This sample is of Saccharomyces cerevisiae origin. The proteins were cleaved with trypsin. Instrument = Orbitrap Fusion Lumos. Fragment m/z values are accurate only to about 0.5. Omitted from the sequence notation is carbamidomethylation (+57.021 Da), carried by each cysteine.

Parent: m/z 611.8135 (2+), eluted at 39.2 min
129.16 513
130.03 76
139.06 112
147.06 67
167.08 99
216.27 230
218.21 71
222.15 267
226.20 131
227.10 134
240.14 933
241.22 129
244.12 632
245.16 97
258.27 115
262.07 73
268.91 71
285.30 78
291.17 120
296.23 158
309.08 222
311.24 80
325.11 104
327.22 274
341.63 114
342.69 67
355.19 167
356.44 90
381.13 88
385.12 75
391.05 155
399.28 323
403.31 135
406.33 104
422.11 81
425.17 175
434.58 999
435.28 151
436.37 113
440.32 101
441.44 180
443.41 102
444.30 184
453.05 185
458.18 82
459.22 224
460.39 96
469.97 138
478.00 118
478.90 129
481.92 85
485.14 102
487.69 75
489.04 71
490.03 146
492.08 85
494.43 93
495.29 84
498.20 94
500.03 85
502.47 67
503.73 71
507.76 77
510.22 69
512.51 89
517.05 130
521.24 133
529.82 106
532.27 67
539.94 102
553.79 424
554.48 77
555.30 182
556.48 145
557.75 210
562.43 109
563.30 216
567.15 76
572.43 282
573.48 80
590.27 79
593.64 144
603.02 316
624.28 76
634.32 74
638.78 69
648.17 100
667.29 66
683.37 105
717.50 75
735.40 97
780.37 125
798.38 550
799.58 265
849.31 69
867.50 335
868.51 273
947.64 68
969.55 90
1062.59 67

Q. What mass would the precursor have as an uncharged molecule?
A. 1221.612 Da, i.e. (m/z − 1.00728) × 2.

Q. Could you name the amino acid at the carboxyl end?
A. Lysine, i.e. K.

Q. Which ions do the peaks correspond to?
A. {"434.58": "y8-H3PO4^2", "240.14": "b2-H2O", "244.12": "y2", "798.38": "y7", "129.16": "y1-H2O", "867.50": "y8-H3PO4", "603.02": "precursor-H2O^2", "572.43": "y5", "327.22": "b3-H3PO4", "799.58": "y7+i", "459.22": "y4", "425.17": "b3", "355.19": "y3-NH3", "227.10": "y2-NH3", "226.20": "y2-H2O", "258.27": "b2", "460.39": "y4+i", "573.48": "y5+i", "554.48": "y5-H2O", "634.32": "b5-NH3", "147.06": "y1"}

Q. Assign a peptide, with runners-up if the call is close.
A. EKS[Phospho]PEISKPK (99%)

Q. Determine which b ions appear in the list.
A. b2 and b3.

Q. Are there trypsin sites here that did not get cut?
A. No cut occurred after K2, so the count is 1.

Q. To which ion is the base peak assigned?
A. mz=434.58; ion=y8-H3PO4^2; description=the last 8 residues (SPEISKPK), charge 2+ after loss of phosphoric acid

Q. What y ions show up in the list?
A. y1, y2, y4, y5 and y7.